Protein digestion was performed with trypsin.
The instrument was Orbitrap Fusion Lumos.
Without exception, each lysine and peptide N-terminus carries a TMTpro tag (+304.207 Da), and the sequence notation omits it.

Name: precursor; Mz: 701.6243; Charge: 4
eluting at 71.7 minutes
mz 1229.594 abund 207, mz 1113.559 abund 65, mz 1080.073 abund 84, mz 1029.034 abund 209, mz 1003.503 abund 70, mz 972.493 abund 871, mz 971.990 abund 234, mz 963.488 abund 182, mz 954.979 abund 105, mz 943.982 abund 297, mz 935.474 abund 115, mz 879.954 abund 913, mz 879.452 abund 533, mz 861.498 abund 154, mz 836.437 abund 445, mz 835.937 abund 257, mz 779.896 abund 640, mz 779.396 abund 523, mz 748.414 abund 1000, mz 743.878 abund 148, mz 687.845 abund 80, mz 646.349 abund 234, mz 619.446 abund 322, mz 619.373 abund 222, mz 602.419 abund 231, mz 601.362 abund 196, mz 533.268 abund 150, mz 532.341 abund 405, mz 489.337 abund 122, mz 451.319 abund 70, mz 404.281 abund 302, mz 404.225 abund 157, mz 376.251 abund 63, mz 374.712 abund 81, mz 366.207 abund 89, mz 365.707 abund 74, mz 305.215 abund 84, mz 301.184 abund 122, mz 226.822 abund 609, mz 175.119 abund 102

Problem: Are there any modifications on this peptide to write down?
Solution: None to report.

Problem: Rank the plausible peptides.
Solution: VQSELGQSLATRPELEDIEASAR
Confidence: 99%
Also possible: -

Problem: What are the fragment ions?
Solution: 175.119 (y_1), 305.215 (whole tag), 404.225 (y_4), 404.281 (b_1), 532.341 (b_2), 533.268 (y_5), 601.362 (b_3-H2O), 619.373 (b_3), 646.349 (y_6), 743.878 (y_13²⁺), 748.414 (b_4), 779.396 (y_14²⁺), 779.896 (y_14²⁺ iso1), 835.937 (y_15²⁺), 836.437 (y_15²⁺ iso1), 861.498 (b_5), 879.452 (y_16²⁺), 879.954 (y_16²⁺ iso1), 963.488 (y_18-NH3²⁺), 971.990 (y_18²⁺), 1003.503 (y_9), 1229.594 (y_11)

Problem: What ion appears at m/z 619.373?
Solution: At m/z 619.373: b_3, corresponding to the first 3 residues (VQS), charge 1+.

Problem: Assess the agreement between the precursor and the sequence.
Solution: m/z (calc) = 701.6244; error = -0.1 ppm.